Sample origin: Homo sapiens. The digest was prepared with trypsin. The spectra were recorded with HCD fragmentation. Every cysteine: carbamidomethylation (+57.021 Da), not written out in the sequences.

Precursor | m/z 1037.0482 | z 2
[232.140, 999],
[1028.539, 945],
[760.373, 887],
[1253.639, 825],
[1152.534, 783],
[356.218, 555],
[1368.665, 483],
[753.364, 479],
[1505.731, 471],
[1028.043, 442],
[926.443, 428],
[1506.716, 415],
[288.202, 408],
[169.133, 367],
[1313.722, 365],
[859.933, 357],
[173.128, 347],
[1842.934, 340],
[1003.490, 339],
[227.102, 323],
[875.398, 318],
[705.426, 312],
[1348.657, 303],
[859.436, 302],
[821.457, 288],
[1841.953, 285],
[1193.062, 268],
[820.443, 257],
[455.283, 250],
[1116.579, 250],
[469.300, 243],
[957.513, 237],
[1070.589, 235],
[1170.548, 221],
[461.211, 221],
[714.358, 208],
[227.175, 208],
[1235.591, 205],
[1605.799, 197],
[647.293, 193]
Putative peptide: ILELVHDHLKDLWNDGR (almost certain, 99%)
Calculated monoisotopic mass: 2072.0803 Da
Explained intensity: 66%
Cleavages seen: 13 of 16
Taxon: Homo sapiens
Observed mass: 2072.082 Da
Order not shown by the fragments: N14-D15, G16-R17
Interpreted peaks: 227.18 -> b2 | 232.14 -> y2 | 356.22 -> b3 | 455.28 -> internal LELV | 461.21 -> y4 | 469.30 -> b4 | 647.29 -> y5 | 705.43 -> b6 | 753.36 -> y12^2 | 760.37 -> y6 | 859.44 -> y14^2 | 859.93 -> y14^2 iso1 | 875.40 -> y7 | 957.51 -> b8 | 1003.49 -> y8 | 1028.04 -> precursor-H2O^2 | 1028.54 -> precursor-NH3^2 | 1070.59 -> b9 | 1116.58 -> y9 | 1253.64 -> y10 | 1313.72 -> b11 | 1368.67 -> y11 | 1505.73 -> y12 | 1841.95 -> b15